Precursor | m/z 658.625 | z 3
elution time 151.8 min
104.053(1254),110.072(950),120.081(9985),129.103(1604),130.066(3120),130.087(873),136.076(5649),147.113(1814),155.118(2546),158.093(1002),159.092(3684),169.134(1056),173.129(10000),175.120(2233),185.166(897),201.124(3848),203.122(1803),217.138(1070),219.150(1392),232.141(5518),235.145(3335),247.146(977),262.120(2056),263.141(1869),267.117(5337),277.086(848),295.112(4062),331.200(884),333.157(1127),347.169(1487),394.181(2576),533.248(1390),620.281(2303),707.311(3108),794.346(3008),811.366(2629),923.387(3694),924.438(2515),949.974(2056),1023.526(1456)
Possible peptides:
1) SLFNAANWM(ox)ESSSWDGR (0.99)
Matched intensity: 53%
Bonds covered: 9 of 16
Measured neutral mass: 1972.853 Da
Labelled peaks: 104.053 (Imm-M), 120.081 (Imm-F), 158.093 (y1-NH3), 159.092 (Imm-W), 173.129 (a2), 175.120 (y1), 201.124 (b2), 232.141 (y2), 262.120 (int. FN), 277.086 (int. M(ox)E), 333.157 (int. FNA), 347.169 (y3), 533.248 (y4), 620.281 (y5), 707.311 (y6), 794.346 (y7), 923.387 (y8)

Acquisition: In terms of species, the sample is from Homo sapiens. Experimental condition: method: Q Exactive, LC-MS/MS. Fragmentation method: HCD.